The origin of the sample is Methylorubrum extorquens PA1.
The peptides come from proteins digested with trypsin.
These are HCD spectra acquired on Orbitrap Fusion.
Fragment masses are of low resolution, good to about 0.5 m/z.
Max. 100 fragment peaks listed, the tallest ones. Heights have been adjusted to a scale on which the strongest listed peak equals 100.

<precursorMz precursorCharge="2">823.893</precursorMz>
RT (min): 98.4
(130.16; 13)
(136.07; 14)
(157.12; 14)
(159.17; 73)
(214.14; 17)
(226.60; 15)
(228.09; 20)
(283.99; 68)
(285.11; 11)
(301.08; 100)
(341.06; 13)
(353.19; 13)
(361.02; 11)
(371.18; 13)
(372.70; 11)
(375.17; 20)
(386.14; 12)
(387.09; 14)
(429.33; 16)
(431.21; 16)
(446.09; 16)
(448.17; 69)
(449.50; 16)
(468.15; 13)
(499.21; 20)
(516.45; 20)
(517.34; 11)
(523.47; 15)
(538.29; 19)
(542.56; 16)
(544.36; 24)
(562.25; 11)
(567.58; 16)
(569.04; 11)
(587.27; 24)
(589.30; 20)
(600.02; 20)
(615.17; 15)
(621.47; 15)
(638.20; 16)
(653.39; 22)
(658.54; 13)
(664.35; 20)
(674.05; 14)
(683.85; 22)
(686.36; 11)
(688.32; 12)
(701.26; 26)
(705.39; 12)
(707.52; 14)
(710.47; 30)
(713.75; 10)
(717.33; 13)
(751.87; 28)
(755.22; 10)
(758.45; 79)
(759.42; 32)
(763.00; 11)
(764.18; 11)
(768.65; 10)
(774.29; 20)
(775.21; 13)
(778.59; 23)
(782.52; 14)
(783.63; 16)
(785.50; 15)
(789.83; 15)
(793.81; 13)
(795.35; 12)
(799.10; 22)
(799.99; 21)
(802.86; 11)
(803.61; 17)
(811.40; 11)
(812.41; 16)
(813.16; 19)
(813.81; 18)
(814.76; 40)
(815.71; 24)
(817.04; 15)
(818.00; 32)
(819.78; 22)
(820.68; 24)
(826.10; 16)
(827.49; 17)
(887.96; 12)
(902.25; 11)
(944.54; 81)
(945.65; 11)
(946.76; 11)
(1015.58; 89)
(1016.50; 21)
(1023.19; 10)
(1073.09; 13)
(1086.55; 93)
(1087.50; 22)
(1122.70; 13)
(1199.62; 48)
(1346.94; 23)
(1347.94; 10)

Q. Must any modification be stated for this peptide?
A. No, none.

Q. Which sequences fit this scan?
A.
- WNFLAAWGYAYER (0.99)

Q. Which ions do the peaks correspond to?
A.
538.29: y4
701.26: y5
758.45: y6
944.54: y7
1015.58: y8
1086.55: y9
1199.62: y10
674.05: y11^2
301.08: b2
448.17: b3
157.12: y1-H2O
431.21: b3-NH3
544.36: b4-NH3
686.36: b6-NH3
814.76: prec-H2O^2
136.07: Imm-Y
759.42: y6 iso1
945.65: y7 iso1
1016.50: y8 iso1
1087.50: y9 iso1

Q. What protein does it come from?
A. Sulfate ABC transporter substrate-binding protein (KEC54_03190, A0AAX3WGA7), residues 177 to 189; the same sequence is also encoded elsewhere (other genes: 2).

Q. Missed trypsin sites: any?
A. No missed cleavages.

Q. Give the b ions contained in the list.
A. b2 and b3.

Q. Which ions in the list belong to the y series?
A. y4, y5, y6, y7, y8, y9, y10 and y11.